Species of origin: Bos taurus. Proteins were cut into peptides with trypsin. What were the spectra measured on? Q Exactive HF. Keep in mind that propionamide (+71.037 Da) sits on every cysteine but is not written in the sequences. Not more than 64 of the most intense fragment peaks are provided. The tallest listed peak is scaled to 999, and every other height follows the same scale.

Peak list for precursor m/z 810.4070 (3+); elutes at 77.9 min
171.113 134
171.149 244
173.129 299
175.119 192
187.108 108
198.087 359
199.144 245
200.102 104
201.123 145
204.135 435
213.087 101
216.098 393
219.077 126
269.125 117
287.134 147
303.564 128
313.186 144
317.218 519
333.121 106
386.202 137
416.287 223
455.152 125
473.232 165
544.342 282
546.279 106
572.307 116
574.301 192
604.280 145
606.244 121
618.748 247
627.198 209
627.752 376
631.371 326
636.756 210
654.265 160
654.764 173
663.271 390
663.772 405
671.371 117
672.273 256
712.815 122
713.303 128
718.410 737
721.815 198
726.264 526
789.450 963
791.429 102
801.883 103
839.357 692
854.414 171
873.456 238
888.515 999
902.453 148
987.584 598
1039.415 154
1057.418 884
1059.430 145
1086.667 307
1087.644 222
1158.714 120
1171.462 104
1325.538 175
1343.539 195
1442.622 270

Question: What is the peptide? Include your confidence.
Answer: DSDHGDVLW[Dioxidation]NTAVVVASSGAVLGK
Assignment confidence: high, 90%
Runners-up: none

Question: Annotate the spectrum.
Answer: 171.113 internal-AV; 171.149 internal-VV-CO; 187.108 y2-NH3; 198.087 internal-NT-H2O; 199.144 internal-VV; 204.135 y2; 216.098 internal-NT; 219.077 b4-H2O^2; 269.125 internal-NTA-H2O; 287.134 internal-NTA; 317.218 y3; 333.121 internal-W[Dioxidation]N; 386.202 internal-NTAV; 416.287 y4; 455.152 b4; 544.342 y6; 627.198 b6; 627.752 b11-H2O^2; 631.371 y7; 636.756 b11^2; 663.271 b12-H2O^2; 663.772 b12-NH3^2; 672.273 b12^2; 712.815 b13-H2O^2; 713.303 b13-NH3^2; 718.410 y8; 721.815 b13^2; 726.264 b7; 789.450 y9; 839.357 b8; 888.515 y10; 987.584 y11; 1039.415 b9-H2O; 1057.418 b9; 1086.667 y12; 1171.462 b10; 1325.538 b12-H2O; 1343.539 b12; 1442.622 b13